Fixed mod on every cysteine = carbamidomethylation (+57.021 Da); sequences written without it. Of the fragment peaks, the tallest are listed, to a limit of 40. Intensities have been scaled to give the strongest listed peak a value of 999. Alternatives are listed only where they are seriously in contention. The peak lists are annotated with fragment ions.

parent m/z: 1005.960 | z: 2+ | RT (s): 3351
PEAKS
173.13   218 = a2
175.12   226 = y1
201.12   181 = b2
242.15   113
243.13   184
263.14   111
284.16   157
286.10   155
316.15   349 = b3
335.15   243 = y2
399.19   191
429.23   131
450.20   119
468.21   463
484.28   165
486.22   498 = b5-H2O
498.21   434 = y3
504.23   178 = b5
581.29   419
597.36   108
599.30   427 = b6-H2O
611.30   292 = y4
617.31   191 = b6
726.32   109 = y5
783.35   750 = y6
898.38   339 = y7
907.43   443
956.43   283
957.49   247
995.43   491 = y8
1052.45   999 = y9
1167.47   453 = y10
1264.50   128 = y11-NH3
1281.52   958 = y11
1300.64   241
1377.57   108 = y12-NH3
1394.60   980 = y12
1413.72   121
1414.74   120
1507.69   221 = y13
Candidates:
1. SLDSTILNDGPN(+0.98)GDIYCR: near certain
Mods: deamidation on N12
Cleavages seen: 15 of 17
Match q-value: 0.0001
Source protein: LIM zinc-binding domain-containing protein (PSYICH_LOCUS7590, A0A9P0CQ77)
Position in protein: 450-467
Precursor neutral mass: 2009.905 Da
Order taken from the database: S1-L2, S4-T5

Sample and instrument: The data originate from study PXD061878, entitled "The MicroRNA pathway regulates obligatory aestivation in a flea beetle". This sample is of Psylliodes chrysocephalus origin. Recorded for this sample: material: whole body, adult females (pool of 4). The protein sample was treated with trypsin for digestion. Spectra were acquired by HCD fragmentation; the instrument was Q Exactive.